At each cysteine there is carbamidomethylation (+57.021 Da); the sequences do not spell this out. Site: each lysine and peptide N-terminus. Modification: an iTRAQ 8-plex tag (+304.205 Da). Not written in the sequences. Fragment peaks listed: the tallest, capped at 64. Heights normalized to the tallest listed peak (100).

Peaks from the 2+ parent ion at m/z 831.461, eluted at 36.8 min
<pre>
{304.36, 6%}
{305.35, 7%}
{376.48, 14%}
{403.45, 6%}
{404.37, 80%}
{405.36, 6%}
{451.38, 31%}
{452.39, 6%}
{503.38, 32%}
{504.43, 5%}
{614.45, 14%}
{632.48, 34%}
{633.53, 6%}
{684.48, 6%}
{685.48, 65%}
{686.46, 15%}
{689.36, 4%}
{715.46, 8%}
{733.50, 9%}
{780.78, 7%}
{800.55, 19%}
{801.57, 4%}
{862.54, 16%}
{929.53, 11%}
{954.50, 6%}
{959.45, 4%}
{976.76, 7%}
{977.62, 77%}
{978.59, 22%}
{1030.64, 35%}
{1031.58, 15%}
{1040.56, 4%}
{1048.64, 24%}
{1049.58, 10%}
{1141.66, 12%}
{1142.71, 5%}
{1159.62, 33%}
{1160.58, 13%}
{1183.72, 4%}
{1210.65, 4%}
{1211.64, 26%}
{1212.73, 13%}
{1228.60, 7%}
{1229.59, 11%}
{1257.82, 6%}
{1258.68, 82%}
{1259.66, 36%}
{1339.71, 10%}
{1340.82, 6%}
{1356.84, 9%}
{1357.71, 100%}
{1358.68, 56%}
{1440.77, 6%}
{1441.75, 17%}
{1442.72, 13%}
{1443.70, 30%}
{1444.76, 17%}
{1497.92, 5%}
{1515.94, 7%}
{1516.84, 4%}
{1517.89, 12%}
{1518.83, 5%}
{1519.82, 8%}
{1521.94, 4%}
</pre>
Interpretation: VVETEDAYK, probability 0.99
Chemical formula: C60[13C]14H120N16[15N]2O24; Monoisotopic mass: 1660.9133 Da; Bonds covered: 8 of 8; Order not shown by the fragments: none
Peaks accounted for:
376.48	a1
404.37	b1
405.36	b1 iso1
451.38	y1
452.39	y1 iso1
503.38	b2
504.43	b2 iso1
614.45	y2 or b3-H2O
632.48	b3
633.53	b3 iso1
685.48	y3
686.46	y3 iso1
715.46	b4-H2O
733.50	b4
800.55	y4
801.57	y4 iso1
862.54	b5
929.53	y5
959.45	b6-H2O
977.62	b6
978.59	b6 iso1
1030.64	y6
1031.58	y6 iso1
1048.64	b7
1049.58	b7 iso1
1141.66	y7-H2O
1159.62	y7
1160.58	y7 iso1
1183.72	a8
1211.64	b8
1212.73	b8 iso1
1258.68	y8
1259.66	y8 iso1

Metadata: Sample source (organism): Rattus rattus. The digestion used trypsin. Note that the data were acquired on LTQ Orbitrap Velos with CID fragmentation. Low-resolution MS/MS; allow 0.5 m/z on fragment masses.